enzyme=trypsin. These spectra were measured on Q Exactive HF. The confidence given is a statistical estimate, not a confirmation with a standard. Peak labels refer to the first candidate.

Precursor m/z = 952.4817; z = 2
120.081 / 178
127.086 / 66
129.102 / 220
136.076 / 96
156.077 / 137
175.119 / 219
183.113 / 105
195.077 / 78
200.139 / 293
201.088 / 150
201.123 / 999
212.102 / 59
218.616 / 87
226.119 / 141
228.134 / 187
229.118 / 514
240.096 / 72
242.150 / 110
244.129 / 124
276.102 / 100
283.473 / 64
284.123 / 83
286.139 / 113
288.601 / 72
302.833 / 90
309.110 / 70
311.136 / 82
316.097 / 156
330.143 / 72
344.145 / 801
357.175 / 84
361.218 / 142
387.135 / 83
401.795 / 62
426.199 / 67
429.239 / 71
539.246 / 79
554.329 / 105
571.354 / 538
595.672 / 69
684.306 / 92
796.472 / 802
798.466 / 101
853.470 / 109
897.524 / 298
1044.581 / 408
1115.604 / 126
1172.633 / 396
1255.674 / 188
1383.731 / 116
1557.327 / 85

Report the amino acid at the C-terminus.
Arginine, i.e. R.

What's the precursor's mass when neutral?
Using (m/z − 1.00728) × 2, the mass is 1902.949 Da.

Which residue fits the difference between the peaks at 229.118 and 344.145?
Difference 115.027, in line with aspartate (D) (residue mass 115.027).

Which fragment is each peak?
175.119,y(1)
361.218,y(3)
571.354,y(5)
796.472,y(7)
897.524,y(8)
1044.581,y(9)
1115.604,y(10)
1172.633,y(11)
229.118,b(2)
344.145,b(3)
554.329,y(5)-NH3
1255.674,y(12)-CH4SO
1383.731,y(13)-CH4SO
201.123,a(2)
226.119,PQ internal
242.150,IQ internal
276.102,QM(+15.99) internal
357.175,DIQ internal
120.081,imm F

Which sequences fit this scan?
DIDIQM(+15.99)GAFTPQPLSVR [99%]

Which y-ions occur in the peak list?
y1, y3, y5, y7, y8, y9, y10 and y11.

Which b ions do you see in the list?
b2 and b3.

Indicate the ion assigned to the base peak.
The peak at m/z 201.123 belongs to a(2), i.e. the first 2 residues (DI), charge 1+, minus CO.